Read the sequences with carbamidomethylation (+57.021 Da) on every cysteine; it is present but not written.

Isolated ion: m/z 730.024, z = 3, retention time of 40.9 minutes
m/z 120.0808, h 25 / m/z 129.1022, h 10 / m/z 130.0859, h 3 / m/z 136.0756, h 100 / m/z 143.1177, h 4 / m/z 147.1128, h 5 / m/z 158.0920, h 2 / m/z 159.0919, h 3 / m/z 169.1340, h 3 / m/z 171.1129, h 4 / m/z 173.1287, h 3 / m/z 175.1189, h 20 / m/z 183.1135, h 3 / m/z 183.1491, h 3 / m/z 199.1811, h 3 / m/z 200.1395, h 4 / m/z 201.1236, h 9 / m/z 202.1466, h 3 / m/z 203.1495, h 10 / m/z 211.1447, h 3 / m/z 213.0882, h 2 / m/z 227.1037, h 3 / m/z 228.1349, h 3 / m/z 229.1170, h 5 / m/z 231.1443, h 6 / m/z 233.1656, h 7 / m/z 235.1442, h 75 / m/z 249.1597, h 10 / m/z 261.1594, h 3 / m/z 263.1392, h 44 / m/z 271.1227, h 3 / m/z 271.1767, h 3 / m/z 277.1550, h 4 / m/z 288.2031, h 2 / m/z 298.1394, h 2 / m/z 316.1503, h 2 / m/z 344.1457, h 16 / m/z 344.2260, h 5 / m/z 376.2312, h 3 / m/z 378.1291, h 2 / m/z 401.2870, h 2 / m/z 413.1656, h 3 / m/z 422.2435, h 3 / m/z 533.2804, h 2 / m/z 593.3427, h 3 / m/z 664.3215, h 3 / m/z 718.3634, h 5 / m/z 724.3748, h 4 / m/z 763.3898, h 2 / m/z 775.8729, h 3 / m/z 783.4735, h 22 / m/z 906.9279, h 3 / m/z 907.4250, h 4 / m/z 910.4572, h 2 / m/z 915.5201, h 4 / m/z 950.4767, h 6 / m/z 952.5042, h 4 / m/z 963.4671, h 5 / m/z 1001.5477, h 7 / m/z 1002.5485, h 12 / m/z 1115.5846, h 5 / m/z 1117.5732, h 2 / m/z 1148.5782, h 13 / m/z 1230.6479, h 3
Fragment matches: y1 = 175.1189, y2 = 288.2031, y5 = 593.3427, y6 = 724.3748, y8 = 950.4767, y10 = 1148.5782, y12(2+) = 718.3634, y13(2+) = 775.8729, y15(2+) = 906.9279, y16(2+) = 963.4671, b2 = 263.1392, y1-NH3 = 158.0920, y2-NH3 = 271.1767, a2 = 235.1442, PE internal = 227.1037, LF-CO internal = 233.1656, YL-CO internal = 249.1597, LF internal = 261.1594, YL internal = 277.1550, FDD internal = 378.1291, imm F = 120.0808, imm Y = 136.0756, y15(2+) M+1 = 907.4250
Best match: VYLFDDMRPTPEMSFAIR
Estimated confidence: 99%
Formula: C99H150N24O28S2; Matched intensity: 64%

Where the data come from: The protease here was trypsin. For these measurements the instrument was Q Exactive HF and fragmentation was done by HCD.